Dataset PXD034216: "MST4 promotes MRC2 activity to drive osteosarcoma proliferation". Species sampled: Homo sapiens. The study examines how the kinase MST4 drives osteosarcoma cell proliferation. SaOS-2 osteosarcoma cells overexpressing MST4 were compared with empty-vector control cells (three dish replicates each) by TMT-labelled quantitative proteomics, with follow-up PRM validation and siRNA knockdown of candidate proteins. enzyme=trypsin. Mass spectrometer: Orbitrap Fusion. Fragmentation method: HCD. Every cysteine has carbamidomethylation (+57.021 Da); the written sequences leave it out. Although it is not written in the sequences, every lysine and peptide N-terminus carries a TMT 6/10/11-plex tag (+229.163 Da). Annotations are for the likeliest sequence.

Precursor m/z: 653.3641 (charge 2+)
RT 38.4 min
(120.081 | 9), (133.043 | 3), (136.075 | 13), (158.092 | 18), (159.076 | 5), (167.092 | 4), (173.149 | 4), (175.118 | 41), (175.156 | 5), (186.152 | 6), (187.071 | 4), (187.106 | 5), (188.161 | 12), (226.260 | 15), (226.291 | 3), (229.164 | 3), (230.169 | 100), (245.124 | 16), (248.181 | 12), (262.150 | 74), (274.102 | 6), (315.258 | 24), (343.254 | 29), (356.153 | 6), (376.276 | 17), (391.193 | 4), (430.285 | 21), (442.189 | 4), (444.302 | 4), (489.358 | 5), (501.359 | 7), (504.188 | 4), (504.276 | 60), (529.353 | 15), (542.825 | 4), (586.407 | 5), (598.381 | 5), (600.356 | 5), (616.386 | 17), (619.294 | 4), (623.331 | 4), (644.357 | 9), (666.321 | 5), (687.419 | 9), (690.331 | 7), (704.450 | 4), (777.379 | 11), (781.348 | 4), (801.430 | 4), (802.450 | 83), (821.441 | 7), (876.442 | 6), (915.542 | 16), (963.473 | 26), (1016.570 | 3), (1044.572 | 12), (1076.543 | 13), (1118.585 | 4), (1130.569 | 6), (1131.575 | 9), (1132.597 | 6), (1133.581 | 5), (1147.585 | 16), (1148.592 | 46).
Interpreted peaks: 175.118 is y1 +R; 262.150 is y2 +S; 391.193 is y3 +E; 504.276 is y4 +L; 777.379 is y7 +SAD; 876.442 is y8 +V; 963.473 is y9 +S; 343.254 is b1 +L; 430.285 is b2 +S; 529.353 is b3 +V; 616.386 is b4 +S; 687.419 is b5 +A; 802.450 is b6 +D; 1044.572 is b8 +LE; 158.092 is y1-NH3; 245.124 is y2-NH3; 598.381 is b4-H2O; 315.258 is a1; 501.359 is a3; 644.357 is precursor-H2O 2+; 159.076 is internal-SA; 187.071 is internal-AD; 187.106 is internal-SV; 274.102 is internal-SAD; 230.169 is intact tag
ID: LSVSADLESR, 99%
Mods: only the fixed ones | Matched intensity: 67% | Bonds covered: 9 of 9 | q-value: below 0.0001 | Species: Homo sapiens | Neutral mass: 1304.714 Da